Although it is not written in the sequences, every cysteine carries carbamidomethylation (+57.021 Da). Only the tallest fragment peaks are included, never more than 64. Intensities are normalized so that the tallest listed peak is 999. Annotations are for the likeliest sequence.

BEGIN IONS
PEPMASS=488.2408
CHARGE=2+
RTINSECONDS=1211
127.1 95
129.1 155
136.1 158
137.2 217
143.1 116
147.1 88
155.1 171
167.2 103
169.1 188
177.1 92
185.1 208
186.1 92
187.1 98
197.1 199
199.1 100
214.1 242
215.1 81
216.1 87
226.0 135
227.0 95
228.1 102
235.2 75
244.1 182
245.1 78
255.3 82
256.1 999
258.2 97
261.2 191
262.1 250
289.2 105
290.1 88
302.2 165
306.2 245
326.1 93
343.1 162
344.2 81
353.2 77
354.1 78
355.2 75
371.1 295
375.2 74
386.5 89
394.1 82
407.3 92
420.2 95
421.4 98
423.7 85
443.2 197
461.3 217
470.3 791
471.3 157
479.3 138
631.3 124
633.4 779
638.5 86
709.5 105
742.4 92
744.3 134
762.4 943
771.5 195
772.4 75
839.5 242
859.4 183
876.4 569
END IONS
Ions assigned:
ion	m/z
y_1	185.1
y_2	256.1
y_3	371.1
y_4	470.3
y_5	633.4
y_6	762.4
y_7	876.4
b_2	214.1
b_3	343.1
y_1-18	167.2
y_3-18	353.2
y_3-17	354.1
b_2-17	197.1
b_3-17	326.1
precursor-18^2+	479.3
imm(Y)	136.1
y_4 M+1	471.3
Best candidate: VNEYVDAR(+10) (0.99)
Calculated monoisotopic mass: 974.4697 Da; Precursor mass error: -2.7 ppm; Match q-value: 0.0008; Source protein: E3 ubiquitin-protein ligase UHRF1 (UHRF1, Q96T88); Precursor neutral mass: 974.467 Da

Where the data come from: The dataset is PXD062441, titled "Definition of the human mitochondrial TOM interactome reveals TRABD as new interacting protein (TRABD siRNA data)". The sample material stems from Homo sapiens. Sample details: strain: HEK293 Flp-In T-REx; material: whole cell lysate; medium: SILAC DMEM high glucose with 10% dialyzed FBS; time: 72 h after siRNA transfection; silac mix: TRABD siRNA versus non-targeting siRNA. Protease for the digest: trypsin. Precursors were fragmented using HCD; instrument: Orbitrap Ascend. The fragment scans are low resolution (about ±0.5 m/z).